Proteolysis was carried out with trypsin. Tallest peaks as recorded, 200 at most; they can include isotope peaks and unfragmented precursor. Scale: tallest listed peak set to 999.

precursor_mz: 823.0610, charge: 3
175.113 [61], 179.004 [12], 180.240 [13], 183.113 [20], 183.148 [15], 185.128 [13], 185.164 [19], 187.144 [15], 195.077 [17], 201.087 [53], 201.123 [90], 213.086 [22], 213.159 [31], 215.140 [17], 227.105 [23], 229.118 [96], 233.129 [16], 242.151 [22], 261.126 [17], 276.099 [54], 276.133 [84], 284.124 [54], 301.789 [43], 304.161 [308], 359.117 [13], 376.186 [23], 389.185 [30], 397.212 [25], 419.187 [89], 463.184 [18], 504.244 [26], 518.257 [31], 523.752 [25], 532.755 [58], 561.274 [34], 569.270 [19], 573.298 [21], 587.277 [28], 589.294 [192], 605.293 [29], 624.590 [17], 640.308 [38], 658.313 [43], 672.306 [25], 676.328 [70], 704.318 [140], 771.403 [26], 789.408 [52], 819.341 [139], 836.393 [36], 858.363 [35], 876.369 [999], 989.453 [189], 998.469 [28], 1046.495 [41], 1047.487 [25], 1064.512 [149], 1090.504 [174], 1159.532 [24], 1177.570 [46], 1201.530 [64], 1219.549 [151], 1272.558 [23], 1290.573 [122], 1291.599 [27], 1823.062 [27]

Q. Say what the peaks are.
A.
- 304.161: y2
- 419.187: y3
- 518.257: y4
- 589.294: y5
- 704.318: y6
- 819.341: y7
- 876.369: y8
- 989.453: y9
- 1090.504: y10
- 1219.549: y11
- 1290.573: y12
- 1046.495: y19++
- 229.118: b2
- 376.186: b3
- 504.244: b4
- 605.293: b5
- 676.328: b6
- 789.408: b7
- 1064.512: b9
- 858.363: y8-H2O
- 1201.530: y11-H2O
- 1272.558: y12-H2O
- 587.277: b5-H2O
- 658.313: b6-H2O
- 771.403: b7-H2O
- 201.123: a2
- 185.128: int. AI
- 187.144: int. TL-CO
- 201.087: int. AE
- 215.140: int. TL
- 233.129: int. M(+15.99)I-CO
- 242.151: int. IQ
- 261.126: int. M(+15.99)I
- 276.099: int. QM(+15.99)
- 276.133: int. FQ
- 359.117: int. GDDA
- 389.185: int. IQM(+15.99)

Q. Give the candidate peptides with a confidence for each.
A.
  EVFQTAIQM(+15.99)IAETLGDDAVDER, confident